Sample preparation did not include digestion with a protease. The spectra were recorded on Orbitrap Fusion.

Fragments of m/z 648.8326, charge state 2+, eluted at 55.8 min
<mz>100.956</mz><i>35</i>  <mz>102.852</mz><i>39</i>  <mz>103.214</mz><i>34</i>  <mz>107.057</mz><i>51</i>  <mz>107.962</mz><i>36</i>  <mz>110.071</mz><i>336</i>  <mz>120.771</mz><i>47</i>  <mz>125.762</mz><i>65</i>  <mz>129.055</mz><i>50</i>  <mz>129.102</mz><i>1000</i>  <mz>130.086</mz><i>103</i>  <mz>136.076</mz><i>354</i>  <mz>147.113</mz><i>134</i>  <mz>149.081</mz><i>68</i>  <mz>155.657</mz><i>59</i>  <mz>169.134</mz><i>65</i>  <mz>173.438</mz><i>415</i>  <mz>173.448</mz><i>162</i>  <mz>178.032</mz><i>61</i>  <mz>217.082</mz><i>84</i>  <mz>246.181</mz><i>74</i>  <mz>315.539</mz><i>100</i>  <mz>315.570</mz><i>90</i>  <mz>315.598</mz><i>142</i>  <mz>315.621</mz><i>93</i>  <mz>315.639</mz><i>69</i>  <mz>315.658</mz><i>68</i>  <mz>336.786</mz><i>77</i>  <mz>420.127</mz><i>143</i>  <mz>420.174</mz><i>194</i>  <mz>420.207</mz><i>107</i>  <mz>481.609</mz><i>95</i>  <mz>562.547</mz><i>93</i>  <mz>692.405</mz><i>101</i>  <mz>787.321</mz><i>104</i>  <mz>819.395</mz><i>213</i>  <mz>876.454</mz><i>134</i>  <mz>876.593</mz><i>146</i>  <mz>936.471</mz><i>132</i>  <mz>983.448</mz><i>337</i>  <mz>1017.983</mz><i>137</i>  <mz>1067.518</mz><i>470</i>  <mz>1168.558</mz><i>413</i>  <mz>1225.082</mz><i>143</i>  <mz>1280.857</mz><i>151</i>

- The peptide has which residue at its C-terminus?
  K (lysine).

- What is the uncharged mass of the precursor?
  Subtract 1.00728 from the m/z and multiply the result by 2: 1295.651 Da.

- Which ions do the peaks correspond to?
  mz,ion
129.102,y1-H2O+
130.086,y1-NH3+
147.113,y1+
246.181,y2+
692.405,y6+
819.395,b7+
936.471,y8+
1067.518,y9+
1168.558,y10+

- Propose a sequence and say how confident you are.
  #1 KTMEDTLMTVK, confident, 99%

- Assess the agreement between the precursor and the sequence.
  Theoretical m/z = 648.8305, thus error = +3.2 ppm.